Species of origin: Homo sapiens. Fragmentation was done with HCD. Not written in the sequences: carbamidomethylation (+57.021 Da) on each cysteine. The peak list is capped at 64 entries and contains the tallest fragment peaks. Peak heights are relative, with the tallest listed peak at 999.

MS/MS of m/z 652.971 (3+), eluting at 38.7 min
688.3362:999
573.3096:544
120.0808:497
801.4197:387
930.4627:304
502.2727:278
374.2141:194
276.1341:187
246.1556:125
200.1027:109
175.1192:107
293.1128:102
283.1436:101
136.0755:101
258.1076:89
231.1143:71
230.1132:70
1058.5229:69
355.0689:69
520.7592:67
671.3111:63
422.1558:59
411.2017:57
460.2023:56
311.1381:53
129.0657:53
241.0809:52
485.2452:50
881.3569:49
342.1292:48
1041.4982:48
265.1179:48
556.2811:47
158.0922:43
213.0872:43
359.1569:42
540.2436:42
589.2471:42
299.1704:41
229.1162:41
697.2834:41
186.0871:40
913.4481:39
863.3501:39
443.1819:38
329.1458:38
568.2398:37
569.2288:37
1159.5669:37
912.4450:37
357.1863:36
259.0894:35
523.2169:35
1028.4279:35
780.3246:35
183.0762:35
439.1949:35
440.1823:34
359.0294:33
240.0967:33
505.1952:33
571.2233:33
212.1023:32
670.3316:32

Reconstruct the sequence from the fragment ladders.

The precursor's neutral mass is 1955.891 Da, given m/z 652.971 and charge 3+.

y ions read from the C-terminal end; the starting point is water plus a proton (19.018):
y1 175.1192: +156.1014 = R
y2 246.1556: +71.0364 = A
y3 374.2141: +128.0585 = Q
y4 502.2727: +128.0586 = Q
y5 573.3096: +71.0369 = A
y6 688.3362: +115.0266 = D
y7 801.4197: +113.0835 = L/I
y8 930.4627: +129.0430 = E
y9 1058.5229: +128.0602 = Q
y10 1159.5669: +101.0440 = T
Going from the last y ion to the whole peptide (MH+): 797.33 = residues not identified by this step

For the b series, read from the N-terminus and start from a proton (1.007):
b ion 129.0657: +128.0584 = a gap that fits Q, or A + G (order open)
b ion 276.1341: +147.0684 = F
b ion 439.1949: +163.0608 = Y
b ion 568.2398: +129.0449 = E
b ion 697.2834: +129.0436 = E

b 697.2834 plus y 1159.5669 differs from the neutral mass plus two protons by 101.06 = T

These steps get as far as (128.0584 Da)FYEETTQELDAQQAR, leaving the gaps open. Leu and Ile weigh the same, so both are written L.

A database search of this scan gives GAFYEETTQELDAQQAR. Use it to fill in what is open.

128.0584 = GA (calculated 128.059)
The whole peptide comes to 1955.886 Da, against 1955.891 measured.

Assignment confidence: 0.99
Explained peaks: 120.0808 = imm F | 129.0657 = b2 | 136.0755 = imm Y | 158.0922 = y1-NH3 | 175.1192 = y1 | 200.1027 = internal-AQ | 212.1023 = internal-TQ-H2O | 229.1162 = internal-LD | 230.1132 = internal-TQ | 240.0967 = internal-QE-H2O | 246.1556 = y2 | 258.1076 = internal-QE | 265.1179 = internal-YE-CO | 276.1341 = b3 | 283.1436 = internal-FY-CO | 293.1128 = internal-YE | 311.1381 = internal-FY | 357.1863 = y3-NH3 | 359.1569 = internal-TQE | 374.2141 = y3 | 411.2017 = a4 | 422.1558 = internal-YEE | 439.1949 = b4 | 440.1823 = internal-FYE | 460.2023 = internal-ETTQ | 485.2452 = y4-NH3 | 502.2727 = y4 | 520.7592 = y9-H2O(2+) | 540.2436 = a5 | 556.2811 = y5-NH3 | 568.2398 = b5 | 573.3096 = y5 | 670.3316 = y6-H2O | 671.3111 = y6-NH3 | 688.3362 = y6 | 697.2834 = b6 | 780.3246 = b7-H2O | 801.4197 = y7 | 912.4450 = y8-H2O | 913.4481 = y8-H2O iso1 | 930.4627 = y8 | 1041.4982 = y9-NH3 | 1058.5229 = y9 | 1159.5669 = y10